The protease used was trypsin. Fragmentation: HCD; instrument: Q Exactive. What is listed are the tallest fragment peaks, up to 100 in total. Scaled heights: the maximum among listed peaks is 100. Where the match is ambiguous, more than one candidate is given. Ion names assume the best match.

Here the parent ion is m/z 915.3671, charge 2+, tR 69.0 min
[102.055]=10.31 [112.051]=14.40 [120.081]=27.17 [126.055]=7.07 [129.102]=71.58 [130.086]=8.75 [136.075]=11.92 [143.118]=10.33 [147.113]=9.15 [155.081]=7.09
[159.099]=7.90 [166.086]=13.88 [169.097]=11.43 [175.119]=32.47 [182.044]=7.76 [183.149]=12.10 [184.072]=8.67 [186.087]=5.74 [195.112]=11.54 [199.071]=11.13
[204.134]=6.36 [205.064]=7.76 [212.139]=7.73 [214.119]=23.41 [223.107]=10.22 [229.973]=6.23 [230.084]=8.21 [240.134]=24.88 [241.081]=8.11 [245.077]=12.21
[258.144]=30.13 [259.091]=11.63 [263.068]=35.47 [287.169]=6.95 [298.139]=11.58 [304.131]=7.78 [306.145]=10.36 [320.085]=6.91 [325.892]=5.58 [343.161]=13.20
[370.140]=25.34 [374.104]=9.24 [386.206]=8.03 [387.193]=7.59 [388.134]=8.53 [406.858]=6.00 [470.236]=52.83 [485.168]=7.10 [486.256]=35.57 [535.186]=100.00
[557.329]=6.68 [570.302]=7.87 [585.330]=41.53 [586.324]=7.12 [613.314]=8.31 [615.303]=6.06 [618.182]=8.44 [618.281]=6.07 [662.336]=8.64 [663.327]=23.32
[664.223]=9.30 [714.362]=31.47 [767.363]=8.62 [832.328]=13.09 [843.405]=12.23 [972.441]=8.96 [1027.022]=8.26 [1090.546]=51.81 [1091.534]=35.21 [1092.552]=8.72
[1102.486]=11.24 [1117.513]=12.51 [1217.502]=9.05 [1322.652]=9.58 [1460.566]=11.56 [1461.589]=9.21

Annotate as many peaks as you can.
y(1) +F 166.086, y(2) +G 223.107, y(3) +M[Oxidation] 370.140, y(4) +D 485.168, b(2) +KE 258.144, b(3) +E 387.193, b(4) +V 486.256, b(5) +V 585.330, b(6) +E 714.362, b(7) +E 843.405, b(8) +E 972.441, b(12) 1460.566, y(3)-CH4SO 306.145, b(2)-H2O 240.134, a(5) 557.329, int EEE 388.134, imm E 102.055, imm F 120.081

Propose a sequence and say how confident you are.
KEEVVEEEEDEDM[Oxidation]GF, confident